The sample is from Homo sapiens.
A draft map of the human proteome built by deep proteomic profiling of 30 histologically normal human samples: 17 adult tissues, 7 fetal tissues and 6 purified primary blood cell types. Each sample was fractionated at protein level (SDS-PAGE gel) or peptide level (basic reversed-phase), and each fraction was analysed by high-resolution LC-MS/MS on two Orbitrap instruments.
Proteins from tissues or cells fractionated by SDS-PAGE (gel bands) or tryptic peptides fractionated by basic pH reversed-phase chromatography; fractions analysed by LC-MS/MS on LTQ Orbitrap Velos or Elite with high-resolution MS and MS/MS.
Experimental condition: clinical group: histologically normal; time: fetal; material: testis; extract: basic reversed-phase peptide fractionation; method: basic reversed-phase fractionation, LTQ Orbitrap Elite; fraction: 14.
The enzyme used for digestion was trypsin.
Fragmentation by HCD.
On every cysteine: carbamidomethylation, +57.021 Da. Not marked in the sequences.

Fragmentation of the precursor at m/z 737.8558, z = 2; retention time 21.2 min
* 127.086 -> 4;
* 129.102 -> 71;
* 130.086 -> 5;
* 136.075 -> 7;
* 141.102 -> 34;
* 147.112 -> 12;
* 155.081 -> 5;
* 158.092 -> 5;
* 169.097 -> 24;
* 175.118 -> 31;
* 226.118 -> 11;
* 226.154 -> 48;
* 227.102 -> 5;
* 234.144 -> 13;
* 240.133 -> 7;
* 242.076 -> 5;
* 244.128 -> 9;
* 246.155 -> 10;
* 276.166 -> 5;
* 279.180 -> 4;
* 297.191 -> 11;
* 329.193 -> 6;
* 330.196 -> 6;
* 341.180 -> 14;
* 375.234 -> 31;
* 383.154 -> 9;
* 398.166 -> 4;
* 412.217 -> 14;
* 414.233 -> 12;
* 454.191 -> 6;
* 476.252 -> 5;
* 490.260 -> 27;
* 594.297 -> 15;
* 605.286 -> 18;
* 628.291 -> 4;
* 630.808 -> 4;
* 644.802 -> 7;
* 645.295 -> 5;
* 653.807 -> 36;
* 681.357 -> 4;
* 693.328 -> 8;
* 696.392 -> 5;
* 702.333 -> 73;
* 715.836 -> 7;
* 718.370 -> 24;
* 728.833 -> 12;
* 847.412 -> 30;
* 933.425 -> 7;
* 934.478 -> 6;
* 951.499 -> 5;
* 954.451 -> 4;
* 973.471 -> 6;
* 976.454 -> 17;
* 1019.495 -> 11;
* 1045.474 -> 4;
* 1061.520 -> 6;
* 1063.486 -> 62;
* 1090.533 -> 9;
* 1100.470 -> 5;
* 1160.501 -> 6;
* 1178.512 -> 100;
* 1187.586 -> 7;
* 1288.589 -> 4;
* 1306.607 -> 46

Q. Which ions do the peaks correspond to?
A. 175.118 [y(1)] | 276.166 [y(2)] | 375.234 [y(3)] | 490.260 [y(4)] | 605.286 [y(5)] | 718.370 [y(6)] | 847.412 [y(7)] | 976.454 [y(8)] | 1063.486 [y(9)] | 1178.512 [y(10)] | 1306.607 [y(11)] | 653.807 [y(11)^2] | 702.333 [y(12)^2] | 169.097 [b(2)] | 297.191 [b(3)] | 412.217 [b(4)] | 628.291 [b(6)] | 1100.470 [b(10)] | 158.092 [y(1)-NH3] | 1045.474 [y(9)-H2O] | 1160.501 [y(10)-H2O] | 1288.589 [y(11)-H2O] | 644.802 [y(11)-H2O^2] | 645.295 [y(11)-NH3^2] | 693.328 [y(12)-H2O^2] | 279.180 [b(3)-H2O] | 141.102 [a(2)] | 226.154 [PK internal] | 244.128 [KD internal] | 341.180 [PKD internal]

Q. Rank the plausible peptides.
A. APKDSEEIDDVTR [99%]

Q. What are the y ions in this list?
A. y1, y2, y3, y4, y5, y6, y7, y8, y9, y10, y11 and y12.

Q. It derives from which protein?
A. RNA-binding motif protein, X-linked 2 (RBMX2, Q9Y388), residues 117 to 129.